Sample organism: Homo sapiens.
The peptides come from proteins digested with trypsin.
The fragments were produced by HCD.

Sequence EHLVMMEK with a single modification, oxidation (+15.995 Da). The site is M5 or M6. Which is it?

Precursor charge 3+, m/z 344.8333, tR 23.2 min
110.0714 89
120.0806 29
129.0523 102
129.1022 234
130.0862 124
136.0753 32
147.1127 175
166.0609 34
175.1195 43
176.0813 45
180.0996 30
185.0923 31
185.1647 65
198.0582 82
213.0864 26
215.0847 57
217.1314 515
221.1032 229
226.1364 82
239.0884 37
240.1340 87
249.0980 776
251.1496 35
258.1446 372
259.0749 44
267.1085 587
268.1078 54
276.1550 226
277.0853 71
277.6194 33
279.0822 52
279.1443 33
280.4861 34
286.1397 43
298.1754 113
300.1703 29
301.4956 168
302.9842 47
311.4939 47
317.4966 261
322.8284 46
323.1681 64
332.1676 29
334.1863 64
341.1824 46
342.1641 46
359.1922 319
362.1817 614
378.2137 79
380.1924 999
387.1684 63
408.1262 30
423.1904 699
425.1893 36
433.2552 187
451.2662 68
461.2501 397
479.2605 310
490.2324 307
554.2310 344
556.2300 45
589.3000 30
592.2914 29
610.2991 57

Site: M6. Peptide: EHLVMM(+15.99)EK. The site that agrees with y_3 at 423.1904 and b_5 at 610.2991 is M6 and not M5.

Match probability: 99%
Fragment annotation:
mz,ion
147.1127,y_1
276.1550,y_2
423.1904,y_3
554.2310,y_4
277.6194,y_4++
267.1085,b_2
380.1924,b_3
479.2605,b_4
240.1340,b_4++
610.2991,b_5
129.1022,y_1-H2O
130.0862,y_1-NH3
258.1446,y_2-H2O
359.1922,y_3-CH4SO
490.2324,y_4-CH4SO
589.3000,y_5-CH4SO
249.0980,b_2-H2O
362.1817,b_3-H2O
461.2501,b_4-H2O
592.2914,b_5-H2O
451.2662,a_4
251.1496,int HL
259.0749,int M(+15.99)E-H2O
277.0853,int M(+15.99)E
279.0822,int MM(+15.99)
408.1262,int MM(+15.99)E
110.0714,Imm-H